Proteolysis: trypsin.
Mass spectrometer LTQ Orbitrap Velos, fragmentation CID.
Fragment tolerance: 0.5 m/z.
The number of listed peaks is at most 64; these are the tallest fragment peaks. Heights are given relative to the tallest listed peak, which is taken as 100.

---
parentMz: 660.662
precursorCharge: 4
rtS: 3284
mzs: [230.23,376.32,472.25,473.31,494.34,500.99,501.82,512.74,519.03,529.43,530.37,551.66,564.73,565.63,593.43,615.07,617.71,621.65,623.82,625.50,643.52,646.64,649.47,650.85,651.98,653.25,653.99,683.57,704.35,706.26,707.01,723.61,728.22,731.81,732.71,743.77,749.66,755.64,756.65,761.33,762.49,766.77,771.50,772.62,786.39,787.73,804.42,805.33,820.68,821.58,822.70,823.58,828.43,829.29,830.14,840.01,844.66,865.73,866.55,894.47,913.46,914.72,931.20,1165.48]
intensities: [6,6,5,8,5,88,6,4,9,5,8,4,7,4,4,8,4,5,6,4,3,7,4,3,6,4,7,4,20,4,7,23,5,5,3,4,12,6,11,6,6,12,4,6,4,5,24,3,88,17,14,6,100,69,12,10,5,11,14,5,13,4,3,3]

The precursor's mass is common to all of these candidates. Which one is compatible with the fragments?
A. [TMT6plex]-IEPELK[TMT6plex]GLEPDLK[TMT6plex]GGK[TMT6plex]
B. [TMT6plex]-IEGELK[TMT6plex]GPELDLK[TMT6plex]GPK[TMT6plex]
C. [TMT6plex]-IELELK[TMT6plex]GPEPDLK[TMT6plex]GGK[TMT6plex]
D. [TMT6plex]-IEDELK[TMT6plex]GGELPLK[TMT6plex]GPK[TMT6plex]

B, that is, [TMT6plex]-IEGELK[TMT6plex]GPELDLK[TMT6plex]GPK[TMT6plex]. Per candidate, the matched b and y ions number 7 for A, 20 for B, 8 for C and 14 for D.

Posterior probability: 0.99
Peak labels: y1 at 376.32; b2 at 472.25; y2 at 473.31; y5^2 at 500.99; b3 at 529.43; y3 at 530.37; y7^2 at 615.07; b13^3 or y13^3 at 704.35; y14^3 at 723.61; y9^2 at 728.22; y10^2 at 756.65; y15^3 at 766.77; b5 at 771.50; b11^2 at 820.68